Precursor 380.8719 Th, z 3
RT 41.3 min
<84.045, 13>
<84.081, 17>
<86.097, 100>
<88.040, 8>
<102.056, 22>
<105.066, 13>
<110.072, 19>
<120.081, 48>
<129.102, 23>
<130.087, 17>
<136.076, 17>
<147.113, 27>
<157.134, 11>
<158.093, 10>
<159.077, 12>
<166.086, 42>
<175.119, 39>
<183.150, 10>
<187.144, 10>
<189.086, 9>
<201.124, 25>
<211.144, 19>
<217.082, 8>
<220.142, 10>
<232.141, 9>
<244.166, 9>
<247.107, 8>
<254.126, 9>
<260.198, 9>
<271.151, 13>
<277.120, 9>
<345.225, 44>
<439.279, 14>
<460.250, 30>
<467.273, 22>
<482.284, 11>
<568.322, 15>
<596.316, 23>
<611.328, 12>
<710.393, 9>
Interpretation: ITSEVEHLGR
ID confidence: confident
Modifications: none
Molecular formula: C48H81N15O17
Share of listed intensity explained: 39%
Bond coverage: 6 of 9
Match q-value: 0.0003
Observed mass: 1139.594 Da
Order taken from the database: I1-E4
Annotated peaks: 175.119 (y1); 232.141 (y2); 345.225 (y3); 482.284 (y4); 611.328 (y5); 710.393 (y6); 158.093 (y1-NH3); 187.144 (a2); 84.045 (E-H2O immonium); 86.097 (L/I immonium); 102.056 (E immonium); 110.072 (H immonium)

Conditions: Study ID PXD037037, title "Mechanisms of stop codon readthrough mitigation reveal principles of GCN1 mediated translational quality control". The study covers Caenorhabditis elegans and Homo sapiens. The sample was digested using trypsin. Spectra were acquired by HCD fragmentation; the instrument was Q Exactive HF.